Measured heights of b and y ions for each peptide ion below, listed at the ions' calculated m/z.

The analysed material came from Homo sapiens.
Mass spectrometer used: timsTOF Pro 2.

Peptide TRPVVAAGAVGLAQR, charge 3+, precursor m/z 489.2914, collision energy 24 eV
```
312.695:589 (b(6)^2)
374.215:603 (y(3))
376.724:593 (b(8)^2)
412.243:956 (b(9)^2)
454.277:519 (b(4))
487.299:480 (y(4))
490.288:233 (b(11)^2)
544.320:999 (y(5))
553.346:206 (b(5))
624.383:746 (b(6))
643.389:380 (y(6))
695.420:423 (b(7))
752.441:260 (b(8))
771.447:666 (y(8))
823.478:702 (b(9))
842.484:256 (y(9))
913.521:83 (y(10))
922.547:490 (b(10))
979.568:213 (b(11))
```

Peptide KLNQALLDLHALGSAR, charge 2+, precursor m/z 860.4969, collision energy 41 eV
```
390.210:733 (y(4))
503.294:966 (y(5))
555.325:100 (b(5))
574.331:733 (y(6))
668.409:588 (b(6))
711.390:644 (y(7))
781.493:710 (b(7))
824.474:999 (y(8))
896.520:710 (b(8))
939.501:855 (y(9))
1052.585:921 (y(10))
1165.669:377 (y(11))
```

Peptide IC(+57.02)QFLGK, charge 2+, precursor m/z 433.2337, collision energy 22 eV
```
274.122:450 (b(2))
317.218:235 (y(3))
402.181:229 (b(3))
464.287:288 (y(4))
549.249:216 (b(4))
592.345:382 (y(5))
662.333:116 (b(5))
719.354:148 (b(6))
752.376:999 (y(6))
```

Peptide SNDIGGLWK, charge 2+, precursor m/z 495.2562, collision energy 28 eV
```
202.082:454 (b(2))
317.109:151 (b(3))
333.192:515 (y(2))
446.276:353 (y(3))
503.298:272 (y(4))
560.319:596 (y(5))
673.403:96 (y(6))
788.430:999 (y(7))
902.473:343 (y(8))
```

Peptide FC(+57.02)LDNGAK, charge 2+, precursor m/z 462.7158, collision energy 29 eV
```
218.150:633 (y(2))
275.171:666 (y(3))
308.106:770 (b(2))
389.214:720 (y(4))
504.241:437 (y(5))
617.325:813 (y(6))
650.260:377 (b(5))
777.356:999 (y(7))
```

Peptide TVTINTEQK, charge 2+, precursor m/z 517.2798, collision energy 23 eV
```
275.171:734 (y(2))
302.171:625 (b(3))
404.214:652 (y(3))
505.262:248 (y(4))
529.298:278 (b(5))
619.305:500 (y(5))
732.389:400 (y(6))
759.388:356 (b(7))
833.436:999 (y(7))
```